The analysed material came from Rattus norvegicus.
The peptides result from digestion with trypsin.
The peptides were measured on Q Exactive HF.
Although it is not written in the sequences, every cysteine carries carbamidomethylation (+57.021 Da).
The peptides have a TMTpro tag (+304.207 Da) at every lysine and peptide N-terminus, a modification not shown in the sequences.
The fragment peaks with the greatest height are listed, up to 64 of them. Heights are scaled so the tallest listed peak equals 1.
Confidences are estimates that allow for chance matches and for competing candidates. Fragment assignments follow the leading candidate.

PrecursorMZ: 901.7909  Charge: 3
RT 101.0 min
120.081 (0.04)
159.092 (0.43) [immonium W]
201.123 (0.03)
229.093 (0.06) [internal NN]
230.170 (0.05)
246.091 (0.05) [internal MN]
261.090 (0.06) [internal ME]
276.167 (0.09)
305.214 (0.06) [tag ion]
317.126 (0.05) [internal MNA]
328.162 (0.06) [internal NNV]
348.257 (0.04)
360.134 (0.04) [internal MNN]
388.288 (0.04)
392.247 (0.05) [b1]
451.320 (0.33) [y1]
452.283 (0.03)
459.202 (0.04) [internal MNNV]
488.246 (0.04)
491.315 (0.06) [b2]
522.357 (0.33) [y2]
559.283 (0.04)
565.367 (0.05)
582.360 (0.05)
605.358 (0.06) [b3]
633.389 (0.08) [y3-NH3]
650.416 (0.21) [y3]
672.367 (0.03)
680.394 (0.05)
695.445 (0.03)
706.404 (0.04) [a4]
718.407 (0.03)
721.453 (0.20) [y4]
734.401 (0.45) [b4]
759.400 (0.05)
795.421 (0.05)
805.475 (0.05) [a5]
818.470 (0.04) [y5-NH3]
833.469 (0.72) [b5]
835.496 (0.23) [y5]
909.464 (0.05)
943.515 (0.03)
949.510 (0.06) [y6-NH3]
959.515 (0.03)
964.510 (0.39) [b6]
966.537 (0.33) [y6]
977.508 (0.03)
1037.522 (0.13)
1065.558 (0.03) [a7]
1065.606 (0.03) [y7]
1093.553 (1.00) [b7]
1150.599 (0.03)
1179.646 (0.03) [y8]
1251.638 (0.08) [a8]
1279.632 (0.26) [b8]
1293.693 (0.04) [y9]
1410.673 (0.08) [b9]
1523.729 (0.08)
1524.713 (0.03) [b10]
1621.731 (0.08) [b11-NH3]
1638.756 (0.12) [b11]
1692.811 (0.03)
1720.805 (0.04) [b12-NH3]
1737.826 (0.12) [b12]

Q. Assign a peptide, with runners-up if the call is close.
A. SVNEVMEWMNNVMNAQAK
Reliability: very high, 99%
Lower-ranked matches: none found

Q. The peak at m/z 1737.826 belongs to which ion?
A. m/z 1737.826: b12, the first 12 residues (SVNEVMEWMNNV), charge 1+.

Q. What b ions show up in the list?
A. b1, b2, b3, b4, b5, b6, b7, b8, b9, b10, b11 and b12.

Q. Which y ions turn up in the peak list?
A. y1, y2, y3, y4, y5, y6, y7, y8 and y9.

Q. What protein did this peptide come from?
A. Heat shock protein 105 kDa (Hsph1, Q66HA8), residues 755 to 772.